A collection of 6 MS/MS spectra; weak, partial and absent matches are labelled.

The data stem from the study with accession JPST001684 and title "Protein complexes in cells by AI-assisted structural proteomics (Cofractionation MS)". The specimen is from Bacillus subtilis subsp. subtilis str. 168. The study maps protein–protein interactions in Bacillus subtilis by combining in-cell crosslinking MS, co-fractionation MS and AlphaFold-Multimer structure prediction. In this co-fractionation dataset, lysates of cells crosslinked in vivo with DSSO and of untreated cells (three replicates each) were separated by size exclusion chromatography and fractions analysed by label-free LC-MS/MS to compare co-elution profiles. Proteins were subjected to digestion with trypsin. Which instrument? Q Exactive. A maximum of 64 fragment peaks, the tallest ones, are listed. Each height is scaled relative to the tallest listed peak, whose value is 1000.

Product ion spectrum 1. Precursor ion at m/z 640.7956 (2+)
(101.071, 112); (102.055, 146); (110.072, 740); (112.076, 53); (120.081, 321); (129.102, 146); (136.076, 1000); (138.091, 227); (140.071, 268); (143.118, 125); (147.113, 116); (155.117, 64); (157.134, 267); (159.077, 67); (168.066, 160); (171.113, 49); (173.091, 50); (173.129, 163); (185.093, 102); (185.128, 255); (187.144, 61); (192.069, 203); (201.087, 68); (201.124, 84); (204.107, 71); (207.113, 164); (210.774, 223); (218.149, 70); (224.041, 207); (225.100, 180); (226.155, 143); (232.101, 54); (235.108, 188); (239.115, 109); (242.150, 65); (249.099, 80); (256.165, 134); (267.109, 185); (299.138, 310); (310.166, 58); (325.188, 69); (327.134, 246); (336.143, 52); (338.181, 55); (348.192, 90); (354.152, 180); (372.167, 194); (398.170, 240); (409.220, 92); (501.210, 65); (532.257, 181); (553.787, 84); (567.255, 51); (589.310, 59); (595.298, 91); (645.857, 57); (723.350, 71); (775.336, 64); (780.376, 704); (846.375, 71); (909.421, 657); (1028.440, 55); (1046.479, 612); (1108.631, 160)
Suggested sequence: FSHEGQWAYR 99%
Formula: C59H77N17O16
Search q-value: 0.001
Source protein: D-alanine--D-alanyl carrier protein ligase (dltA, P39581)
Residues: 370-379
Neutral mass: 1279.577 Da
Peaks accounted for: 136.076 [Y immonium], 110.072 [H immonium], 780.376 [y6], 909.421 [y7], 1046.479 [y8], 120.081 [F immonium], 372.167 [b3], 235.108 [b2], 267.109 [int HE], 225.100 [int SH], 354.152 [b3-H2O], 207.113 [a2], 102.055 [E immonium], 101.071 [Q immonium], 239.115 [int HE-CO], 409.220 [y3], 595.298 [y4], 249.099 [int HE-H2O], 723.350 [y5], 501.210 [b4], 338.181 [y2], 567.255 [y9^2]

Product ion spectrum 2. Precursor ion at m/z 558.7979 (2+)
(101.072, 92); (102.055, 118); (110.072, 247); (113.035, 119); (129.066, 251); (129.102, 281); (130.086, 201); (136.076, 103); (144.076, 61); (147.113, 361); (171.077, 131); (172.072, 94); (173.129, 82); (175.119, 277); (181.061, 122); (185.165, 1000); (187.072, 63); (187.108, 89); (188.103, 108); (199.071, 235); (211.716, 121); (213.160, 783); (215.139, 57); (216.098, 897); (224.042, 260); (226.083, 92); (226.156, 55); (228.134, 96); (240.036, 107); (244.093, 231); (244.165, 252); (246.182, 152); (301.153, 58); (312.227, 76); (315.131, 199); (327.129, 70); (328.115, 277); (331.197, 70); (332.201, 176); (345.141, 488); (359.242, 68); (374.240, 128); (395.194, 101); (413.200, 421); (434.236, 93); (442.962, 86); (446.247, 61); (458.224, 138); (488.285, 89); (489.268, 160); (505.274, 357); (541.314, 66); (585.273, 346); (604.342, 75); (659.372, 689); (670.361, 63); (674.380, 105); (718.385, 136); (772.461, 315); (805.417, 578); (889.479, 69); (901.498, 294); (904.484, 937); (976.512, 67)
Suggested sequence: none found
Neutral mass: 1115.581 Da

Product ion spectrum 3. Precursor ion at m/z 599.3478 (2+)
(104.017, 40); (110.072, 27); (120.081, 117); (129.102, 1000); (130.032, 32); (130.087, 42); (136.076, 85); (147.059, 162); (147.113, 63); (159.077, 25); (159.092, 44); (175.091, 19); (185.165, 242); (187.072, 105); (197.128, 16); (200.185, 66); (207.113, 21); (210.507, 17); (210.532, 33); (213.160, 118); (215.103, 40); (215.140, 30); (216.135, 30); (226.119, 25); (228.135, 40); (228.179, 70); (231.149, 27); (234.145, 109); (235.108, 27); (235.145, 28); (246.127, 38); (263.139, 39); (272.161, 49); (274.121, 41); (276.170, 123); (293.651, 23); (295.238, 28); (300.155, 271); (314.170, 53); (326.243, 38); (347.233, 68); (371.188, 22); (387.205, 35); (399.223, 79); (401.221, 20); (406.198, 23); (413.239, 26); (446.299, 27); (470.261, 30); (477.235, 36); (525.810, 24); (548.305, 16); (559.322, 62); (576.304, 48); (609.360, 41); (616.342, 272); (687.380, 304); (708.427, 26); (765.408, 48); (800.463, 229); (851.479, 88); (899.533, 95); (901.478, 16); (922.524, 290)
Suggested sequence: FKAE[+14.0157]VYVLSK 90%
Formula: C58H92N12O15
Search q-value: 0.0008
Source protein: Elongation factor Tu (tuf, P33166)
Residues: 307-316
Neutral mass: 1196.681 Da
Peaks accounted for: 129.102 [y1-H2O], 922.524 [y8], 276.170 [b2], 120.081 [F immonium], 234.145 [y2], 136.076 [Y immonium], 347.233 [y3], 147.113 [y1], 314.170 [int AE[+14.0157]V], 130.087 [y1-NH3], 609.360 [y5], 477.235 [int AE[+14.0157]VY], 216.135 [y2-H2O], 446.299 [y4], 708.427 [y6], 525.810 [y9^2], 406.198 [int E[+14.0157]VY]

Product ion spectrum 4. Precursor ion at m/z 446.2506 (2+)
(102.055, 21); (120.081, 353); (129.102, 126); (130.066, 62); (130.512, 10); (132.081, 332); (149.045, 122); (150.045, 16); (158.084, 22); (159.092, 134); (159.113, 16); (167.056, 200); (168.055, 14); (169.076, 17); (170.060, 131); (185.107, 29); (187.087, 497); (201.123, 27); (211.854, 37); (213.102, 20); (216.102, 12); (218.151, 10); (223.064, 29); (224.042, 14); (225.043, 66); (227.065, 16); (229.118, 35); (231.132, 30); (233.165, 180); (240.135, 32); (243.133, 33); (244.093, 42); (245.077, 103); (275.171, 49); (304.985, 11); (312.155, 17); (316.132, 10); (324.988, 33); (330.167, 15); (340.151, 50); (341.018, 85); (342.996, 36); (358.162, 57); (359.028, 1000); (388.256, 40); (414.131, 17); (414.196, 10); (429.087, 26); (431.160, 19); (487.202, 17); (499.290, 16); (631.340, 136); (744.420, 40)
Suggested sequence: FIDQLGAK 90%
Formula: C41H66N10O12
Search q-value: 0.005
Source protein: Galactose-1-phosphate uridylyltransferase (galT, P39575)
Residues: 499-506
Neutral mass: 890.487 Da
Peaks accounted for: 120.081 [F immonium], 233.165 [a2], 631.340 [y6], 129.102 [y1-H2O], 275.171 [y3], 744.420 [y7], 388.256 [y4], 201.123 [y2-NH3], 499.290 [y5-NH3], 218.151 [y2]

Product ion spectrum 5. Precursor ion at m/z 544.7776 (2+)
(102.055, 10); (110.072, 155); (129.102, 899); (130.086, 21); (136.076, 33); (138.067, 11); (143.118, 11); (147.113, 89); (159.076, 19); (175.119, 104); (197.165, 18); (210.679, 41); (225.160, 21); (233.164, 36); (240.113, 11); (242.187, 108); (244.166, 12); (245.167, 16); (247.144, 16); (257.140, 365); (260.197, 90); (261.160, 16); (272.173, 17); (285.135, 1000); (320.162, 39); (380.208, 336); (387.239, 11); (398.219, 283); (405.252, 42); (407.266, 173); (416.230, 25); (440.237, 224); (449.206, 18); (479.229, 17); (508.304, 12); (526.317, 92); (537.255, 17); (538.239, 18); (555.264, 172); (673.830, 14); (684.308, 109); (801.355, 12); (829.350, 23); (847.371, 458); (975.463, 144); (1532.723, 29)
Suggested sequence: LKYEN[+0.9840]GAHR 99%
Formula: C47H73N15O15
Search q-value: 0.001
Source protein: Peptide chain release factor 1 (prfA, P45872)
Residues: 174-182
Neutral mass: 1087.541 Da
Peaks accounted for: 847.371 [y7], 440.237 [y4], 555.264 [y5], 110.072 [H immonium], 975.463 [y8], 684.308 [y6], 242.187 [b2], 175.119 [y1], 405.252 [b3], 136.076 [Y immonium], 225.160 [b2-NH3], 538.239 [y5-NH3], 449.206 [b8-NH3^2], 479.229 [y8-H2O^2], 387.239 [b3-H2O], 102.055 [E immonium]

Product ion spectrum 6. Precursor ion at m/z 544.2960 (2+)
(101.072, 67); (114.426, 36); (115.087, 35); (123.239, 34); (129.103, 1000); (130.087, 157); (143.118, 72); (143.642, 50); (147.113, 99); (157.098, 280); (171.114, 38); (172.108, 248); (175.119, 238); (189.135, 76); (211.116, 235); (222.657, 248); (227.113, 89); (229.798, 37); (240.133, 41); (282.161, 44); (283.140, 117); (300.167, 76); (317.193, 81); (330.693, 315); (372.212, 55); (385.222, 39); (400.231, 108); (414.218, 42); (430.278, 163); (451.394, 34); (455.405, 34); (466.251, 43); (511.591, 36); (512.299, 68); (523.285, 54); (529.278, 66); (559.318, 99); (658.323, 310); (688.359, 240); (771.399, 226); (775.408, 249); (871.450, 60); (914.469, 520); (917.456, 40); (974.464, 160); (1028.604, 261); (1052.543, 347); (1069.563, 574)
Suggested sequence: GVSREEIQR[+14.0157] 90%
Formula: C44H78N16O16
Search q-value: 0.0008
Source protein: Elongation factor Tu (tuf, P33166)
Residues: 283-291
Neutral mass: 1086.577 Da
Peaks accounted for: 129.103 [a2], 914.469 [y7-NH3], 658.323 [b6], 157.098 [b2], 172.108 [y1-NH3], 688.359 [y5], 771.399 [b7], 430.278 [y3], 400.231 [b4], 559.318 [y4], 317.193 [y2], 300.167 [y2-NH3], 189.135 [y1], 101.072 [Q immonium], 529.278 [b5], 466.251 [y7^2], 414.218 [y6-NH3^2]